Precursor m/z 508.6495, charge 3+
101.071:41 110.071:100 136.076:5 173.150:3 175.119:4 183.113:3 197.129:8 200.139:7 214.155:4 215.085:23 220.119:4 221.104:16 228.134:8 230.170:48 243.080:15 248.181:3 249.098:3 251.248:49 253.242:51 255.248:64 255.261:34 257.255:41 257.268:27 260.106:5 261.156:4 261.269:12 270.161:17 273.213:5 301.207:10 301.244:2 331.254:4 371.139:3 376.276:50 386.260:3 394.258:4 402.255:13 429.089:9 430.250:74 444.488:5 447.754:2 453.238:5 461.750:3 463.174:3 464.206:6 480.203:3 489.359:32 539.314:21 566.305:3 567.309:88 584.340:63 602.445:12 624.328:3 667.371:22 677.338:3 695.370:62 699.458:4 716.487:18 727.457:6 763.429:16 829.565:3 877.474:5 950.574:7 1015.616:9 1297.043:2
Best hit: (tmt)-AEHQINLIK(tmt) [99%]
PTMs: a TMT 6/10/11-plex tag on the N-terminus and a TMT 6/10/11-plex tag on K9
Elemental formula: C63[13C]8H120N16[15N]2O18
Calculated mass: 1522.9237 Da
Error: +1.9 ppm
Bond coverage: 8 of 8
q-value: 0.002
Protein match: 40S ribosomal protein S12 (A0A3Q2D9Z4)
Location: 125-133
Precursor neutral mass: 1522.927 Da
Termini: one end was not made by the enzyme
Stretches of unproven order: none
Peak assignments: imm(Q) (101.071), imm(H) (110.071), internal IN-CO (200.139), internal IN (228.134), cleaved tag (230.170), a1 (273.213), b1 (301.207), y1 (376.276), a2 (402.255), b2 (430.250), b6-NH3^2+ (453.238), b6^2+ (461.750), y2 (489.359), a3 (539.314), b3 (567.309), y3 (602.445), a4 (667.371), b4 (695.370), y4-NH3 (699.458), y4 (716.487), y5 (829.565)

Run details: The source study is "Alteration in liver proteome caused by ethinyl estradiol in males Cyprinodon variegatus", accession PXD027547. The sample under study is from Cyprinodon variegatus. Experimental condition: run type: fraction series; material: liver; sex: male; TMT mix: 5 ethinyl estradiol 100 ng/L pools and 5 solvent control (DMSO) pools; time: 7 days exposure. Proteolysis: trypsin. Instrument for these spectra: LTQ Orbitrap Elite.